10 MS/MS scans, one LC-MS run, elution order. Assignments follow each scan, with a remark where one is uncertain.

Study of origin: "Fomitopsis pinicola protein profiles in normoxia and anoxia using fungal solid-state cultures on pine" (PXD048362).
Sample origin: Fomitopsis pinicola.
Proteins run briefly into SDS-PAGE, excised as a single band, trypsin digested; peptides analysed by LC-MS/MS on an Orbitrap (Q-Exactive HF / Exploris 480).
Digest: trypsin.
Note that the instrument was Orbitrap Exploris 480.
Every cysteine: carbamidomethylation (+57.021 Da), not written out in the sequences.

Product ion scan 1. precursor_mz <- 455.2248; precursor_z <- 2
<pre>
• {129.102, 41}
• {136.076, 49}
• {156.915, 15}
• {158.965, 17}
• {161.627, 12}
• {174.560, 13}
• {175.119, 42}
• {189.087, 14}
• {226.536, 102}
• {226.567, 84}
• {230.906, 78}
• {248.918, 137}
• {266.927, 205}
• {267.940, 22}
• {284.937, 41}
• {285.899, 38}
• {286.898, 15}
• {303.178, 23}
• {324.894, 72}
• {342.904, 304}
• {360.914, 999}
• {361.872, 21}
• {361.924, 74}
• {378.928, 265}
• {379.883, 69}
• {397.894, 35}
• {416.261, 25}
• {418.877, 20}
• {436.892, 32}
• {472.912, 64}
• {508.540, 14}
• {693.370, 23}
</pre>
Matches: {"TDNYIAGR": 0.90}
Modified residues: none | Error: -0.2 ppm | Observed mass: 908.435 Da
Fragment matches:
<pre>
• {129.102, 41} "?"
• {136.076, 49} "imm(Y)"
• {156.915, 15} "?"
• {158.965, 17} "?"
• {161.627, 12} "?"
• {174.560, 13} "?"
• {175.119, 42} "y1"
• {189.087, 14} "a2"
• {226.536, 102} "?"
• {226.567, 84} "?"
• {230.906, 78} "?"
• {248.918, 137} "?"
• {266.927, 205} "?"
• {267.940, 22} "?"
• {284.937, 41} "?"
• {285.899, 38} "?"
• {286.898, 15} "?"
• {303.178, 23} "y3"
• {324.894, 72} "?"
• {342.904, 304} "?"
• {360.914, 999} "?"
• {361.872, 21} "?"
• {361.924, 74} "?"
• {378.928, 265} "?"
• {379.883, 69} "?"
• {397.894, 35} "?"
• {416.261, 25} "y4"
• {418.877, 20} "?"
• {436.892, 32} "?"
• {472.912, 64} "?"
• {508.540, 14} "?"
• {693.370, 23} "y6"
</pre>

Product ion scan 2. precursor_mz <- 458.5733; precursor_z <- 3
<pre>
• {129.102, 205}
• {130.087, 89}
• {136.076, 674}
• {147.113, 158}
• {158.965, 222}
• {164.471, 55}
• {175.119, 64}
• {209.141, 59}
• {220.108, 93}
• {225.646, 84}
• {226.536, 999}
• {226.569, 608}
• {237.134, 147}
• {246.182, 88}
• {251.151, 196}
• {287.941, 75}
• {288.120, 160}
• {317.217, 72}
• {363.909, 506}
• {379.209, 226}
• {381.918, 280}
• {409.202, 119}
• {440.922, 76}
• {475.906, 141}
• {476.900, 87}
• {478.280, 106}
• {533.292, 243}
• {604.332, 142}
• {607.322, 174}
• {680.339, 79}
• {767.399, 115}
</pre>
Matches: {"LHQVEYASEAVK": 0.99}
Modified residues: none | Error: -0.4 ppm | Observed mass: 1372.698 Da
Fragment matches:
<pre>
• {129.102, 205} "y1-H2O"
• {130.087, 89} "y1-NH3"
• {136.076, 674} "imm(Y)"
• {147.113, 158} "y1"
• {158.965, 222} "?"
• {164.471, 55} "?"
• {175.119, 64} "?"
• {209.141, 59} "?"
• {220.108, 93} "?"
• {225.646, 84} "?"
• {226.536, 999} "?"
• {226.569, 608} "?"
• {237.134, 147} "?"
• {246.182, 88} "y2"
• {251.151, 196} "b2"
• {287.941, 75} "?"
• {288.120, 160} "internal-ASE"
• {317.217, 72} "y3"
• {363.909, 506} "?"
• {379.209, 226} "b3"
• {381.918, 280} "?"
• {409.202, 119} "?"
• {440.922, 76} "?"
• {475.906, 141} "?"
• {476.900, 87} "?"
• {478.280, 106} "b4"
• {533.292, 243} "y5"
• {604.332, 142} "y6"
• {607.322, 174} "b5"
• {680.339, 79} "?"
• {767.399, 115} "y7"
</pre>

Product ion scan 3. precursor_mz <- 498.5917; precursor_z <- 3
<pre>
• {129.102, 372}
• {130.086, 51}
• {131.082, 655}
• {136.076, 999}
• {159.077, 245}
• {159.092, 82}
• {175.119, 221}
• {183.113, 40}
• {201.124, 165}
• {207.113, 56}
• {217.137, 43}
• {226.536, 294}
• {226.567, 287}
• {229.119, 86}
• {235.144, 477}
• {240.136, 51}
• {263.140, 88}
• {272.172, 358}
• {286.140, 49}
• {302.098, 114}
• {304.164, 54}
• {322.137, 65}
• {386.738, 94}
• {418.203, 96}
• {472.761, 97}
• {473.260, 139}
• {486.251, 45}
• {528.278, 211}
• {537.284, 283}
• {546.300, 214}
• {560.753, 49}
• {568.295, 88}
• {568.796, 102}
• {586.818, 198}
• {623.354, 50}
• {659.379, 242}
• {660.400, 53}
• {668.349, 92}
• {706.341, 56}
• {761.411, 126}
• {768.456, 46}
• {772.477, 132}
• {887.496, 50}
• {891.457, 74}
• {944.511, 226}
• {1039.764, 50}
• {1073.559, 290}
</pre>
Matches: {"SAYVEGDILKNER": 0.99}
Modified residues: none | Error: +0.7 ppm | From protein: Dihydroxyacetone kinase (FOMPIDRAFT_1023465, S8FHL0) | Observed mass: 1492.753 Da
Fragment matches:
<pre>
• {129.102, 372} "?"
• {130.086, 51} "?"
• {131.082, 655} "a2"
• {136.076, 999} "imm(Y)"
• {159.077, 245} "b2"
• {159.092, 82} "?"
• {175.119, 221} "y1"
• {183.113, 40} "?"
• {201.124, 165} "internal-VE-CO"
• {207.113, 56} "?"
• {217.137, 43} "?"
• {226.536, 294} "?"
• {226.567, 287} "?"
• {229.119, 86} "internal-VE"
• {235.144, 477} "internal-YV-CO"
• {240.136, 51} "?"
• {263.140, 88} "internal-YV"
• {272.172, 358} "?"
• {286.140, 49} "internal-VEG"
• {302.098, 114} "internal-EGD"
• {304.164, 54} "y2"
• {322.137, 65} "b3"
• {386.738, 94} "y6 2+"
• {418.203, 96} "y3"
• {472.761, 97} "y8 2+"
• {473.260, 139} "?"
• {486.251, 45} "?"
• {528.278, 211} "y9-H2O 2+"
• {537.284, 283} "y9 2+"
• {546.300, 214} "y4"
• {560.753, 49} "?"
• {568.295, 88} "?"
• {568.796, 102} "?"
• {586.818, 198} "y10 2+"
• {623.354, 50} "?"
• {659.379, 242} "y5"
• {660.400, 53} "?"
• {668.349, 92} "y11 2+"
• {706.341, 56} "?"
• {761.411, 126} "?"
• {768.456, 46} "?"
• {772.477, 132} "?"
• {887.496, 50} "y7"
• {891.457, 74} "?"
• {944.511, 226} "y8"
• {1039.764, 50} "?"
• {1073.559, 290} "y9"
</pre>

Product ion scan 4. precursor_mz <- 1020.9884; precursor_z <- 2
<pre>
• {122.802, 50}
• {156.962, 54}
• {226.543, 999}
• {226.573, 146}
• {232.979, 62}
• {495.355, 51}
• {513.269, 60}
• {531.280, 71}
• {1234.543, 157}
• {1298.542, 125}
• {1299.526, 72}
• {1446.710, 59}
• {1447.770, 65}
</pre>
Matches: {"AITSSALVNSGQICM[Oxidation]STER": 0.60, "none of these": 0.40}
Observed mass: 2039.962 Da
Fragment matches:
<pre>
• {122.802, 50} "?"
• {156.962, 54} "?"
• {226.543, 999} "?"
• {226.573, 146} "?"
• {232.979, 62} "?"
• {495.355, 51} "?"
• {513.269, 60} "b6-H2O"
• {531.280, 71} "b6"
• {1234.543, 157} "y11-CH4SO"
• {1298.542, 125} "y11"
• {1299.526, 72} "?"
• {1446.710, 59} "y13-CH4SO"
• {1447.770, 65} "?"
</pre>

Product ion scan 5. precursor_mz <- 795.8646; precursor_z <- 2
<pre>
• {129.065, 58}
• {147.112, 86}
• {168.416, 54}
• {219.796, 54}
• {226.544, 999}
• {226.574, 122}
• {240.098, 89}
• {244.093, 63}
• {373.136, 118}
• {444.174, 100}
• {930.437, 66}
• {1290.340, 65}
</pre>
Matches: {"[Acetyl]-SQDAAEQNIQMWK": 0.90}
Modified residues: acetylation on the N-terminus | Error: +0.2 ppm | From protein: eRF1/Pelota-like N-terminal domain-containing protein (FOMPIDRAFT_1023889, S8FP44) | Observed mass: 1589.715 Da
Fragment matches:
<pre>
• {129.065, 58} "?"
• {147.112, 86} "y1"
• {168.416, 54} "?"
• {219.796, 54} "?"
• {226.544, 999} "?"
• {226.574, 122} "?"
• {240.098, 89} "b2-H2O"
• {244.093, 63} "?"
• {373.136, 118} "b3"
• {444.174, 100} "b4"
• {930.437, 66} "y7-NH3"
• {1290.340, 65} "?"
</pre>

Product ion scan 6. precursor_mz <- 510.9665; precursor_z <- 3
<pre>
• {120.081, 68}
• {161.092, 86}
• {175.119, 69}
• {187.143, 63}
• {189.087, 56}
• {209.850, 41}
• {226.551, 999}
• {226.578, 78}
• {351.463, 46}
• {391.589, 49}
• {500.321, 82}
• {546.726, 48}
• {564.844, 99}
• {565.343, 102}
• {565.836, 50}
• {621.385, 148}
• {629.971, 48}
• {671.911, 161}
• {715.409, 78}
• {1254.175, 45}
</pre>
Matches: {"TSTLETILVEIRR": 0.99}
Modified residues: none | Error: -0.0 ppm | From protein: UBC core domain-containing protein (FOMPIDRAFT_1145863, S8E8P4) | Observed mass: 1529.878 Da
Fragment matches:
<pre>
• {120.081, 68} "?"
• {161.092, 86} "a2"
• {175.119, 69} "y1"
• {187.143, 63} "?"
• {189.087, 56} "b2"
• {209.850, 41} "?"
• {226.551, 999} "?"
• {226.578, 78} "?"
• {351.463, 46} "?"
• {391.589, 49} "?"
• {500.321, 82} "y8 2+"
• {546.726, 48} "?"
• {564.844, 99} "y9 2+"
• {565.343, 102} "y9 2+ M+1"
• {565.836, 50} "?"
• {621.385, 148} "y10 2+"
• {629.971, 48} "?"
• {671.911, 161} "y11 2+"
• {715.409, 78} "?"
• {1254.175, 45} "?"
</pre>

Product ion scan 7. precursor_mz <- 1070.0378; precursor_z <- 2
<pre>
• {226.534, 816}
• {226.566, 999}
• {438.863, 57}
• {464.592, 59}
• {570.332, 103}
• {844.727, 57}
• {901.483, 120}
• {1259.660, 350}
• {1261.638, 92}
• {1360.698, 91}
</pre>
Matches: {"FLASSCITPNFPYAPLQGR": 0.60, "none of these": 0.40}
Observed mass: 2138.061 Da
Fragment matches:
<pre>
• {226.534, 816} "?"
• {226.566, 999} "?"
• {438.863, 57} "?"
• {464.592, 59} "?"
• {570.332, 103} "y5"
• {844.727, 57} "?"
• {901.483, 120} "y8"
• {1259.660, 350} "y11"
• {1261.638, 92} "?"
• {1360.698, 91} "y12"
</pre>

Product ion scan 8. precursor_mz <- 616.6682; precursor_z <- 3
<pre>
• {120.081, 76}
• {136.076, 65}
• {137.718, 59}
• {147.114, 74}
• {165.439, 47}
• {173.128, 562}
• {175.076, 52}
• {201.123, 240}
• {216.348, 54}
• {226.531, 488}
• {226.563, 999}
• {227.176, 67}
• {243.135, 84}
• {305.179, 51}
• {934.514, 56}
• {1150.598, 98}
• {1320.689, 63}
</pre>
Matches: {"SILDVGLSEYGHFVALK": 0.90}
Modified residues: none | Error: -0.1 ppm | From protein: ER membrane protein complex subunit 1 (FOMPIDRAFT_1163474, S8E5L5) | Observed mass: 1846.983 Da
Fragment matches:
<pre>
• {120.081, 76} "imm(F)"
• {136.076, 65} "imm(Y)"
• {137.718, 59} "?"
• {147.114, 74} "y1"
• {165.439, 47} "?"
• {173.128, 562} "a2"
• {175.076, 52} "?"
• {201.123, 240} "b2"
• {216.348, 54} "?"
• {226.531, 488} "?"
• {226.563, 999} "?"
• {227.176, 67} "?"
• {243.135, 84} "?"
• {305.179, 51} "?"
• {934.514, 56} "y8"
• {1150.598, 98} "y10"
• {1320.689, 63} "y12"
</pre>

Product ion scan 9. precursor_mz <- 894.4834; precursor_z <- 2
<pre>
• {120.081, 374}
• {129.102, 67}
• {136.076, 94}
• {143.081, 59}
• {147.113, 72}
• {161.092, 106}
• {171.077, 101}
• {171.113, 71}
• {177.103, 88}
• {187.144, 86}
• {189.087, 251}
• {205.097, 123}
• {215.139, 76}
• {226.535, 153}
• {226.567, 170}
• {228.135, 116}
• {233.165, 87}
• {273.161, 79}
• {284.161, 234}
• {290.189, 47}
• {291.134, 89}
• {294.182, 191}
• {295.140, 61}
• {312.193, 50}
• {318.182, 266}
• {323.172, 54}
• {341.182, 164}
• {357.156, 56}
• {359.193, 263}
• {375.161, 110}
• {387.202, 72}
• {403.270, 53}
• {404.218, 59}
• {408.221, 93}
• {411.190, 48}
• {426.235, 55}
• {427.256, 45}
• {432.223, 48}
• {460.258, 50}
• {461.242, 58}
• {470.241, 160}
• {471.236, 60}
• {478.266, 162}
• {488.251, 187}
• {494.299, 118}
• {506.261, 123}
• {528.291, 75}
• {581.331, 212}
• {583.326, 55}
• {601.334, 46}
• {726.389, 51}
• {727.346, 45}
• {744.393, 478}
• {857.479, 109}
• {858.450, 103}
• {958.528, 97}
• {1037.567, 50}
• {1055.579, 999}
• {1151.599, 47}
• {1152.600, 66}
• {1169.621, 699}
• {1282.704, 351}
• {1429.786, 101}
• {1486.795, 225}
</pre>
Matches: {"STIGFINPTIYSSLFK": 0.99}
Modified residues: none | Error: +1.0 ppm | From protein: tripeptidyl-peptidase II (FOMPIDRAFT_1025983, S8DUL5) | Observed mass: 1786.952 Da
Fragment matches:
<pre>
• {120.081, 374} "imm(F)"
• {129.102, 67} "y1-H2O"
• {136.076, 94} "imm(Y)"
• {143.081, 59} "?"
• {147.113, 72} "y1"
• {161.092, 106} "a2"
• {171.077, 101} "b2-H2O"
• {171.113, 71} "internal-IG"
• {177.103, 88} "internal-GF-CO"
• {187.144, 86} "internal-TI-CO"
• {189.087, 251} "b2"
• {205.097, 123} "internal-GF"
• {215.139, 76} "internal-TI"
• {226.535, 153} "?"
• {226.567, 170} "?"
• {228.135, 116} "internal-IN"
• {233.165, 87} "?"
• {273.161, 79} "?"
• {284.161, 234} "b3-H2O"
• {290.189, 47} "?"
• {291.134, 89} "?"
• {294.182, 191} "y2"
• {295.140, 61} "?"
• {312.193, 50} "internal-PTI"
• {318.182, 266} "internal-IGF"
• {323.172, 54} "?"
• {341.182, 164} "b4-H2O"
• {357.156, 56} "?"
• {359.193, 263} "b4"
• {375.161, 110} "?"
• {387.202, 72} "?"
• {403.270, 53} "?"
• {404.218, 59} "?"
• {408.221, 93} "?"
• {411.190, 48} "?"
• {426.235, 55} "internal-INPT"
• {427.256, 45} "?"
• {432.223, 48} "internal-GFIN"
• {460.258, 50} "?"
• {461.242, 58} "?"
• {470.241, 160} "?"
• {471.236, 60} "?"
• {478.266, 162} "a5"
• {488.251, 187} "b5-H2O"
• {494.299, 118} "y4"
• {506.261, 123} "b5"
• {528.291, 75} "y9 2+"
• {581.331, 212} "y5"
• {583.326, 55} "?"
• {601.334, 46} "b6-H2O"
• {726.389, 51} "y6-H2O"
• {727.346, 45} "?"
• {744.393, 478} "y6"
• {857.479, 109} "y7"
• {858.450, 103} "?"
• {958.528, 97} "y8"
• {1037.567, 50} "y9-H2O"
• {1055.579, 999} "y9"
• {1151.599, 47} "?"
• {1152.600, 66} "y10-NH3"
• {1169.621, 699} "y10"
• {1282.704, 351} "y11"
• {1429.786, 101} "y12"
• {1486.795, 225} "y13"
</pre>

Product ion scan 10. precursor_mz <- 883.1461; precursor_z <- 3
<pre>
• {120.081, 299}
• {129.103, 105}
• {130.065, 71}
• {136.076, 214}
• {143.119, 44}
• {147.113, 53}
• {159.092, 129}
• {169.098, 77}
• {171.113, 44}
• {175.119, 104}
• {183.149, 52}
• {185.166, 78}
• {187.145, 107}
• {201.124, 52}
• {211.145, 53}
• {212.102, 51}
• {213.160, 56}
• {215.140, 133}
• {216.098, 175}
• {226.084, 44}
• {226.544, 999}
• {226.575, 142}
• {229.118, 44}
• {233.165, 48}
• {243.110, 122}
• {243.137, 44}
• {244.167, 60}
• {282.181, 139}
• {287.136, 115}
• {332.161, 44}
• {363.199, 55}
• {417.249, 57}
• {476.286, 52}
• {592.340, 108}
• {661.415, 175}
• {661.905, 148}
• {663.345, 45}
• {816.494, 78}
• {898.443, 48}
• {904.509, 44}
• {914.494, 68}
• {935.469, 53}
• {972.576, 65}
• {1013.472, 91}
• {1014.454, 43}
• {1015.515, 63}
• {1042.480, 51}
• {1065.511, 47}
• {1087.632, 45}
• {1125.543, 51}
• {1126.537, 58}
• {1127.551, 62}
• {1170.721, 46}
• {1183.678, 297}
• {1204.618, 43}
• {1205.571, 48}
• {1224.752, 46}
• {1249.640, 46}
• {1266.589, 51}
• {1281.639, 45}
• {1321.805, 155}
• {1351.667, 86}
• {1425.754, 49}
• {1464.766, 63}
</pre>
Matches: {"SQALMAELLHEAGLPNGVLNIISTR": 0.90}
Modified residues: none | Error: +0.1 ppm | From protein: Aldehyde dehydrogenase domain-containing protein (FOMPIDRAFT_1131822, S8DT42) | Observed mass: 2646.416 Da
Fragment matches:
<pre>
• {120.081, 299} "?"
• {129.103, 105} "?"
• {130.065, 71} "?"
• {136.076, 214} "?"
• {143.119, 44} "?"
• {147.113, 53} "?"
• {159.092, 129} "?"
• {169.098, 77} "?"
• {171.113, 44} "?"
• {175.119, 104} "y1"
• {183.149, 52} "?"
• {185.166, 78} "?"
• {187.145, 107} "?"
• {201.124, 52} "?"
• {211.145, 53} "?"
• {212.102, 51} "?"
• {213.160, 56} "?"
• {215.140, 133} "?"
• {216.098, 175} "b2"
• {226.084, 44} "?"
• {226.544, 999} "?"
• {226.575, 142} "?"
• {229.118, 44} "?"
• {233.165, 48} "?"
• {243.110, 122} "?"
• {243.137, 44} "?"
• {244.167, 60} "?"
• {282.181, 139} "?"
• {287.136, 115} "b3"
• {332.161, 44} "?"
• {363.199, 55} "y3"
• {417.249, 57} "?"
• {476.286, 52} "y4"
• {592.340, 108} "y11 2+"
• {661.415, 175} "?"
• {661.905, 148} "?"
• {663.345, 45} "?"
• {816.494, 78} "y7"
• {898.443, 48} "?"
• {904.509, 44} "?"
• {914.494, 68} "?"
• {935.469, 53} "?"
• {972.576, 65} "y9"
• {1013.472, 91} "?"
• {1014.454, 43} "?"
• {1015.515, 63} "?"
• {1042.480, 51} "?"
• {1065.511, 47} "?"
• {1087.632, 45} "?"
• {1125.543, 51} "?"
• {1126.537, 58} "?"
• {1127.551, 62} "?"
• {1170.721, 46} "?"
• {1183.678, 297} "y11"
• {1204.618, 43} "?"
• {1205.571, 48} "?"
• {1224.752, 46} "?"
• {1249.640, 46} "?"
• {1266.589, 51} "?"
• {1281.639, 45} "?"
• {1321.805, 155} "?"
• {1351.667, 86} "b13"
• {1425.754, 49} "?"
• {1464.766, 63} "b14"
</pre>